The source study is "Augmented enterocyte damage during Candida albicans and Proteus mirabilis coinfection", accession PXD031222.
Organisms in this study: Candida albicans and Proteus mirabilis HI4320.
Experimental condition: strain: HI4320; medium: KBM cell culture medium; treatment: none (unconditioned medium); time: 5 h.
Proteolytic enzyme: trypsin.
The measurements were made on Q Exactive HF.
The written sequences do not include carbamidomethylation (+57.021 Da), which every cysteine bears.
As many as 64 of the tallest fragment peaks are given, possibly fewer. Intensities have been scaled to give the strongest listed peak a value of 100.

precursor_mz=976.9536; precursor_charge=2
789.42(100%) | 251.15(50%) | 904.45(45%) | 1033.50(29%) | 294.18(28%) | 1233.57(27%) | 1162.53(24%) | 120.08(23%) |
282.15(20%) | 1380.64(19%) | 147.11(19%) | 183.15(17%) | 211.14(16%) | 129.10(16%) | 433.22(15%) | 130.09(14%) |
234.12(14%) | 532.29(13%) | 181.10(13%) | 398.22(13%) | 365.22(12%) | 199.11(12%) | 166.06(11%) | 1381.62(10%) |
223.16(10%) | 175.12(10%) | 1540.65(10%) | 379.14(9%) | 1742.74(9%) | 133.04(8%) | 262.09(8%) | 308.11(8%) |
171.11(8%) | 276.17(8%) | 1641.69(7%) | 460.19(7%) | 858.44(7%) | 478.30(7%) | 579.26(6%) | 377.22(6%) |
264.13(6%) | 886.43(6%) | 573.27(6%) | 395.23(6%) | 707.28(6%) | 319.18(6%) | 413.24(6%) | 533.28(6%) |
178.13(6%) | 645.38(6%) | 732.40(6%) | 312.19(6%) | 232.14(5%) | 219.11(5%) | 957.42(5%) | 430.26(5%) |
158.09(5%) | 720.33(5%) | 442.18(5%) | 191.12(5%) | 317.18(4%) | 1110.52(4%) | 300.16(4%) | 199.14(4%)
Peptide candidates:
- LPTTCFAEEN[Deamidated]GSIVNSGR (confident, 99%)
Modified residues: deamidation on N10 | Molecular formula: C81H129N23O31S | Calculated monoisotopic mass: 1951.8946 Da | Precursor error: -1.0 ppm | Matched intensity: 68% | Backbone bonds with an ion: 16 of 17 | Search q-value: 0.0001 | Taxon: Proteus mirabilis | Order taken from the database: L1-P2
Annotation: 175.12: y1; 232.14: y2; 319.18: y3; 433.22: y4; 532.29: y5; 645.38: y6; 732.40: y7; 789.42: y8; 904.45: y9; 1033.50: y10; 1162.53: y11; 1233.57: y12; 1380.64: y13; 1540.65: y14; 1641.69: y15; 211.14: b2; 312.19: b3; 413.24: b4; 573.27: b5; 720.33: b6; 158.09: y1-NH3; 886.43: y9-H2O; 294.18: b3-H2O; 395.23: b4-H2O; 183.15: a2; 171.11: internal PT-CO; 181.10: internal PT-H2O; 191.12: internal FA-CO; 199.11: internal PT; 219.11: internal FA; 262.09: internal TC; 282.15: internal PTT-H2O; 300.16: internal PTT; 308.11: internal CF; 379.14: internal CFA; 460.19: internal PTTC; 120.08: Imm-F; 133.04: Imm-C(cam)